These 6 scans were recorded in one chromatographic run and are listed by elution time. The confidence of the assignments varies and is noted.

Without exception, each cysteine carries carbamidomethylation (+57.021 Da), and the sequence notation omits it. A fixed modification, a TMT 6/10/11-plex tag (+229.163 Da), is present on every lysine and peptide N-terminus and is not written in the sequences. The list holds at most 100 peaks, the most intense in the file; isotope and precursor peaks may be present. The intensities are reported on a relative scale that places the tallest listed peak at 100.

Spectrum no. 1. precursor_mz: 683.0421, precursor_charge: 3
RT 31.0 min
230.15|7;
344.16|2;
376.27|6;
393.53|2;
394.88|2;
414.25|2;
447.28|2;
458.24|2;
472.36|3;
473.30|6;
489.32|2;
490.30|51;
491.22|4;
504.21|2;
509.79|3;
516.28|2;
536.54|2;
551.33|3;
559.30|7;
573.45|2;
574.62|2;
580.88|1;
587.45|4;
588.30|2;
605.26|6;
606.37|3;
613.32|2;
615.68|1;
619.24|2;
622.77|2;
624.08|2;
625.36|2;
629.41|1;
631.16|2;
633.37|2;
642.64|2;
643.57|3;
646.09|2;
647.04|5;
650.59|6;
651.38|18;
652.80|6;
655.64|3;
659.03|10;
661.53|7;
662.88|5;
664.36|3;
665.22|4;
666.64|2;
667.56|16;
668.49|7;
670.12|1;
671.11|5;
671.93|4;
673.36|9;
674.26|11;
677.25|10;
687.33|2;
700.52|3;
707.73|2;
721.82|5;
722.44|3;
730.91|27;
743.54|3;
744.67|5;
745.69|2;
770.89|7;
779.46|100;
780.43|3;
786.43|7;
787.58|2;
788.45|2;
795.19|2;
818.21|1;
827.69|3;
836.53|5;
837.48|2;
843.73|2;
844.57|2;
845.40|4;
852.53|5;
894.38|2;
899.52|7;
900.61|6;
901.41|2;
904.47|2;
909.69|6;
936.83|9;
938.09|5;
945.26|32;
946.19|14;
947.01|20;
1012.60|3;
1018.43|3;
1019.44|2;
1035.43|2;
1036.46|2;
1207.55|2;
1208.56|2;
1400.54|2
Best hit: NNTQVLINCRN(deam)NK
Estimated confidence: high
Share of listed intensity explained: 39%
Backbone bonds with an ion: 9 of 12
Species: Homo sapiens
Annotation: b1 (344.16) | y1 (376.27) | y2-18 (472.36) | y2-17 (473.30) | y2 (490.30) | y2 isotope (491.22) | b3 (559.30) | y3 (605.26) | y3 isotope (606.37) | precursor-18(3+) (677.25) | b4 (687.33) | b10(2+) (721.82) | b11(2+) (779.46) | b5 (786.43) | b5 isotope (787.58) | b12(2+) (836.53) | y12(2+) (852.53) | b6 (899.52) | b7 (1012.60) | y6 (1035.43) | y6 isotope (1036.46)

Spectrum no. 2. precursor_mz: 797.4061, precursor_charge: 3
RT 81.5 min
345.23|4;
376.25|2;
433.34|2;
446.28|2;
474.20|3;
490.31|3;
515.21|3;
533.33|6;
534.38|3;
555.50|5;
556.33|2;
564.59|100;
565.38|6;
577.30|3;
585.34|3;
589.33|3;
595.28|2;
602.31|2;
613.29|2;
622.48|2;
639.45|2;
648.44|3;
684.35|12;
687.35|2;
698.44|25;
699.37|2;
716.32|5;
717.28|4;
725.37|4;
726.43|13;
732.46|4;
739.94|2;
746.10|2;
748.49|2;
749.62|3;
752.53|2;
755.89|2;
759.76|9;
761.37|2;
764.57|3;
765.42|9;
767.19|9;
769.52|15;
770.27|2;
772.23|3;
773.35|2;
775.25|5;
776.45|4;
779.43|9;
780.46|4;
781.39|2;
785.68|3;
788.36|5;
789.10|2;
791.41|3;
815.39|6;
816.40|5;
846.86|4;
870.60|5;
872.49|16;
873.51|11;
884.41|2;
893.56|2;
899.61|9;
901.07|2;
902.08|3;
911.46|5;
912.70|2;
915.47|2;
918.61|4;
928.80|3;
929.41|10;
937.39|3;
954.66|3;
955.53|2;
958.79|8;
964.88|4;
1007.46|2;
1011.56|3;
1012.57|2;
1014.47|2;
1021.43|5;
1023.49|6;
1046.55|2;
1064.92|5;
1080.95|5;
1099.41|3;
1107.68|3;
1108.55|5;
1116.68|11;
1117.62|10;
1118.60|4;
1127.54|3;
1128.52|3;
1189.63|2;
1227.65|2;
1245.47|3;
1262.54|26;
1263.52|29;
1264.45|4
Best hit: DEN(deam)GAVCATDVRPLEALSSR
Estimated confidence: low
Other candidates: DENGAVCATDVRPLEALSSR isolated at M+1 - very low
Species: Homo sapiens
Annotation, assuming the first: b1 (345.23) | b2 (474.20) | y5 (533.33) | y5 isotope (534.38) | y10(2+) (564.59) | b3 (589.33) | b12(2+) (759.76) | y8 (872.49) | y8 isotope (873.51) | b15(2+) (929.41) | b10 (1263.52) | b10 isotope (1264.45)

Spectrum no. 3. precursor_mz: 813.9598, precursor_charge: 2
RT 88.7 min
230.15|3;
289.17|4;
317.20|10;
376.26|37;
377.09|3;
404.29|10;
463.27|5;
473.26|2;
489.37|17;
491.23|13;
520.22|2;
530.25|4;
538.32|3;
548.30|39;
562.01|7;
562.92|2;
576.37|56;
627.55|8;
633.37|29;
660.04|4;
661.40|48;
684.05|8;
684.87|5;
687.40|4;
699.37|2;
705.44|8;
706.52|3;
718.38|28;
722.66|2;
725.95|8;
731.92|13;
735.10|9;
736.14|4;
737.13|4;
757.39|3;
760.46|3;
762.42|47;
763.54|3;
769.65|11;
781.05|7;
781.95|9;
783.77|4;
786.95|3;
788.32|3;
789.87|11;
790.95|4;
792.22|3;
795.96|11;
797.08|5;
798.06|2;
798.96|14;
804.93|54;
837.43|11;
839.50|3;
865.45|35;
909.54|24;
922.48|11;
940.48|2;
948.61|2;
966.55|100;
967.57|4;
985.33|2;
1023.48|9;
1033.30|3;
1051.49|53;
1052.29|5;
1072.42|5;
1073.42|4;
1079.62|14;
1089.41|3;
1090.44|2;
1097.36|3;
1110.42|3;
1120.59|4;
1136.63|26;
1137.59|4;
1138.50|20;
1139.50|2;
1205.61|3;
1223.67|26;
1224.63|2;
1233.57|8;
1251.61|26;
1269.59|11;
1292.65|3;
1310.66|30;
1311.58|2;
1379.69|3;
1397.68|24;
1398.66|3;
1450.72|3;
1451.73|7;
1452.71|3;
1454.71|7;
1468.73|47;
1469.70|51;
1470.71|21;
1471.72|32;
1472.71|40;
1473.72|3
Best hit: SSSGIGFGESLK
Estimated confidence: high
Share of listed intensity explained: 65%
Backbone bonds with an ion: 11 of 11
Species: Homo sapiens
Annotation: a1 (289.17) | b1 (317.20) | y1 or a2 (376.26) | b2 (404.29) | a3 (463.27) | b3-18 (473.26) | y2 (489.37) | b3 (491.23) | a4 (520.22) | b4-18 (530.25) | b4 (548.30) | y3 (576.37) | a5 (633.37) | b5 (661.40) | y4-18 (687.40) | y4 (705.44) | y4 isotope (706.52) | b6 (718.38) | y5 (762.42) | y5 isotope (763.54) | precursor-18(2+) (804.93) | a7 (837.43) | b7 (865.45) | y6 (909.54) | b8 (922.48) | y7-18 (948.61) | y7 (966.55) | y7 isotope (967.57) | a9 (1023.48) | b9 (1051.49) | b9 isotope (1052.29) | y8 (1079.62) | b10-18 (1120.59) | y9 (1136.63) | y9 isotope (1137.59) | b10 (1138.50) | b10 isotope (1139.50) | y10-18 (1205.61) | y10 (1223.67) | y10 isotope (1224.63) | b11-18 (1233.57) | b11 (1251.61) | y11-18 (1292.65) | y11 (1310.66) | y11 isotope (1311.58)

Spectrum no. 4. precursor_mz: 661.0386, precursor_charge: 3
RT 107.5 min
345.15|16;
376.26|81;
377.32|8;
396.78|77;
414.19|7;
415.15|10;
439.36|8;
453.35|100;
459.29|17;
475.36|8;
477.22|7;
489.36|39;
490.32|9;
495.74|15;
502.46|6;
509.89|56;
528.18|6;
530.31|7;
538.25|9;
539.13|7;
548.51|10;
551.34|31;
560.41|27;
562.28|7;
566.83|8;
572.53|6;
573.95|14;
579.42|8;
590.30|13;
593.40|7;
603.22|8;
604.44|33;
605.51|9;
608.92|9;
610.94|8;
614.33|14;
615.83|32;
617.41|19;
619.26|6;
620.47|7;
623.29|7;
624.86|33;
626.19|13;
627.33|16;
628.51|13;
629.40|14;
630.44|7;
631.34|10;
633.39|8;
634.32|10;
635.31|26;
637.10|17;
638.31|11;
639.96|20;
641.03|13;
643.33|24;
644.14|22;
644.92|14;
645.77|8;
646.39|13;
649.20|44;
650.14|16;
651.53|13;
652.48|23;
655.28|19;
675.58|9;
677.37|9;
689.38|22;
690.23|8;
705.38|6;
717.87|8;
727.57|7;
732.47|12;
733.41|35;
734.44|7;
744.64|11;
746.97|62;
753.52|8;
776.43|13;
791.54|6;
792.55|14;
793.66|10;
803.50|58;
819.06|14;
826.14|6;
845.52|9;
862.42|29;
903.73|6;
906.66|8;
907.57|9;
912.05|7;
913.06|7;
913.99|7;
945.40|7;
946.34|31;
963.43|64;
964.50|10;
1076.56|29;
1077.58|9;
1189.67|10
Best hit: N(deam)NPVHLITEEDLK
Estimated confidence: fairly high
Other candidates: NN(deam)PVHLITEEDLK - very low
Share of listed intensity explained: 55%
Backbone bonds with an ion: 11 of 12
Species: Homo sapiens
Annotation, assuming the first: b1 (345.15) | y1 (376.26) | y1 isotope (377.32) | b5(2+) (396.78) | b6(2+) (453.35) | b2 (459.29) | y2 (489.36) | y2 isotope (490.32) | b7(2+) (509.89) | a3 (528.18) | b3-18 (538.25) | b8-18(2+) (551.34) | b8(2+) (560.41) | y3 (604.44) | y3 isotope (605.51) | b9-18(2+) (615.83) | b9(2+) (624.86) | a4 (627.33) | b4 (655.28) | b10(2+) (689.38) | y4 (733.41) | y4 isotope (734.44) | b11(2+) (746.97) | b12(2+) (803.50) | y12(2+) (819.06) | y5 (862.42) | y6 (963.43) | y6 isotope (964.50) | y7 (1076.56) | y7 isotope (1077.58) | y8 (1189.67)

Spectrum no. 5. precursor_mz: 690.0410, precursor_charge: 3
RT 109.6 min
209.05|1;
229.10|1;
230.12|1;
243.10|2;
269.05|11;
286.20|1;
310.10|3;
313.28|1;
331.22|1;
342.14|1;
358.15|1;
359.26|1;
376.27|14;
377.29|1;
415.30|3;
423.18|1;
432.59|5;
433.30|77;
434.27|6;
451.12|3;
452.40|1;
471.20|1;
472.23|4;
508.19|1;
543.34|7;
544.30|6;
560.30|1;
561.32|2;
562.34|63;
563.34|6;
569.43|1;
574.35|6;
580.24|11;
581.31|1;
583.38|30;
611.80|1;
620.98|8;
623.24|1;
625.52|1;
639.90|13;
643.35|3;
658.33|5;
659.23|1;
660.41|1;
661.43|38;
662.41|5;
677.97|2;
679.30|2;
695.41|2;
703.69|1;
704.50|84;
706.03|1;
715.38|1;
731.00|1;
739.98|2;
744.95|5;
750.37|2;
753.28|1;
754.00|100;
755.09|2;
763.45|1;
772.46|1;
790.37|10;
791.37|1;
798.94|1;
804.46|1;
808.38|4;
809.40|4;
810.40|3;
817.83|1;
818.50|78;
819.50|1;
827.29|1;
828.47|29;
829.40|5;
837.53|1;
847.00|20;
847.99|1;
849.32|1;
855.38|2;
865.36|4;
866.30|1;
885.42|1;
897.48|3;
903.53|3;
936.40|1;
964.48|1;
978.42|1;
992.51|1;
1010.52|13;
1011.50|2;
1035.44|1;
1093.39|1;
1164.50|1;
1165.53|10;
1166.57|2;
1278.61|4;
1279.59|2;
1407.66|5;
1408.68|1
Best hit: VM(ox)SPEN(deam)FPTASVEGK
Estimated confidence: medium
Other candidates: VM(ox)SPENFPTASVEGK isolated at M+1 - very low
Species: Homo sapiens
Annotation, assuming the first: y1 (376.27) | y1 isotope (377.29) | y2-18 (415.30) | y2 (433.30) | y2 isotope (434.27) | y3 (562.34) | b3 (563.34) | y4 (661.43) | y4 isotope (662.41) | b11(2+) (704.50) | b12(2+) (754.00) | b13-18(2+) (809.40) | b13(2+) (818.50) | b14(2+) (847.00) | y7-17 (903.53) | b11 (1407.66)

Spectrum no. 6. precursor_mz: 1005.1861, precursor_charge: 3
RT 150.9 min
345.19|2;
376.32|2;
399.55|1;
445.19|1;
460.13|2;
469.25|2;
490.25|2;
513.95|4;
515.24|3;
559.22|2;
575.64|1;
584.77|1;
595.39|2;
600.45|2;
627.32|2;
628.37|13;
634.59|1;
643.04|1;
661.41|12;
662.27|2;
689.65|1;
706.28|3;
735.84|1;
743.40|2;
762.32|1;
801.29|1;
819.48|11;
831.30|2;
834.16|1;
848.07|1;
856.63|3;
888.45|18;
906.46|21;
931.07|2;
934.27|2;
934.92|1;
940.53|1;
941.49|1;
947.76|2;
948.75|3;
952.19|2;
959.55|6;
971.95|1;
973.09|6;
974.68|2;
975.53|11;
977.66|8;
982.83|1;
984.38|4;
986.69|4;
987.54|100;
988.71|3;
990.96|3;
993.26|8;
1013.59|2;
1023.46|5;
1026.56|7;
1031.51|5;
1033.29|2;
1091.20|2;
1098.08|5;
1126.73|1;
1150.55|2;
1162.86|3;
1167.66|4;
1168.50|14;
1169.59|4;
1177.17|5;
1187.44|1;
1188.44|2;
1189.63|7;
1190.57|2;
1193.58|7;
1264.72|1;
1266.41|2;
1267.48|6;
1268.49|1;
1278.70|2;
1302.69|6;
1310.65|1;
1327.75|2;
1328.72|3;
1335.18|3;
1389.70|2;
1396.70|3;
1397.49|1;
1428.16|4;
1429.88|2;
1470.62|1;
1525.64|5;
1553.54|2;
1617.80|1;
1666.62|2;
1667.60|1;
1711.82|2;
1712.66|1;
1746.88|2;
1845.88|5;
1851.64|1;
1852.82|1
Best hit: DLGLPTEAYISVEEVHD(-h2o)DGTPTSK
Estimated confidence: medium
Other candidates: DLGLPTEAYISVEEVHDD(-h2o)GTPTSK - very low
Species: Homo sapiens
Annotation, assuming the first: b3 (515.24) | b4 (628.37) | y4 (661.41) | y4 isotope (662.27) | y6 (819.48) | y14(2+) (856.63) | b8 (1026.56) | y8 (1031.51) | b18(2+) (1098.08) | y9-18 (1150.55) | y9 (1168.50) | y9 isotope (1169.59) | b20(2+) (1177.17) | b9 (1189.63) | b9 isotope (1190.57) | y20(2+) (1193.58) | b10 (1302.69) | y23(2+) (1335.18) | b11 (1389.70) | y11 (1396.70) | y12 (1525.64) | b13 (1617.80) | y14 (1711.82) | y14 isotope (1712.66) | b14 (1746.88) | b15 (1845.88)

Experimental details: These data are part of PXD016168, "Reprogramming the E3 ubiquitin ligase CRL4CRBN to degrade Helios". The sample comes from Homo sapiens. Recorded for this sample: run type: fraction series; strain: Jurkat; material: cells; health: T-cell acute lymphoblastic leukemia cell line; time: 4 hours; tmt channels: vehicle (DMSO) x3, ALV1 1 µM, ALV2 1 µM; fraction: 5. The sample was digested using trypsin. Acquired on Orbitrap Fusion Lumos with CID. Fragment masses are of low resolution, good to about 0.5 m/z.